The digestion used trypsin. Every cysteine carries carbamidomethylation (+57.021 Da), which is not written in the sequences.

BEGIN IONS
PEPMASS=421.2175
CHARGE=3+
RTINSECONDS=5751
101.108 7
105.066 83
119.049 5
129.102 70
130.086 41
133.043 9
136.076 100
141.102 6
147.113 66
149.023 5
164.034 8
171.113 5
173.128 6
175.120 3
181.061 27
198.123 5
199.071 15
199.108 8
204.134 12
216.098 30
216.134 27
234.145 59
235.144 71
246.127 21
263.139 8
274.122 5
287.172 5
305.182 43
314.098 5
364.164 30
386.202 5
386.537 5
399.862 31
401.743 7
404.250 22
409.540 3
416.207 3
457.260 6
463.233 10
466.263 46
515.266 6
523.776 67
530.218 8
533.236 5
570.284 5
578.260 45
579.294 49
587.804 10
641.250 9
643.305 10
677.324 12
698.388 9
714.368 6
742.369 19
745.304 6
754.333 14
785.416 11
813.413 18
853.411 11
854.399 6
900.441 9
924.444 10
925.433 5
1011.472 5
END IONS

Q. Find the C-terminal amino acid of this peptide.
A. Residue: lysine (K).

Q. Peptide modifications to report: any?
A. No, none to report.

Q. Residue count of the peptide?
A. 11 residues in total.

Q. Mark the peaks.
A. 147.113 (y(1)) | 234.145 (y(2)) | 305.182 (y(3)) | 404.250 (y(4)) | 401.743 (y(7) 2+) | 466.263 (y(8) 2+) | 523.776 (y(9) 2+) | 587.804 (y(10) 2+) | 216.098 (b(2)) | 745.304 (b(6)) | 129.102 (y(1)-H2O) | 130.086 (y(1)-NH3) | 216.134 (y(2)-H2O) | 287.172 (y(3)-H2O) | 457.260 (y(8)-H2O 2+) | 515.266 (y(9)-NH3 2+) | 579.294 (y(10)-NH3 2+) | 199.071 (b(2)-NH3) | 314.098 (b(3)-NH3) | 1011.472 (b(9)-NH3) | 171.113 (internal VA) | 530.218 (internal DERE) | 101.108 (immonium K)

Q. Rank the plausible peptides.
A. SQDEREIVASK (99%)

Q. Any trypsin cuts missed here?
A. Cleavage was missed after R5, for a total of 1.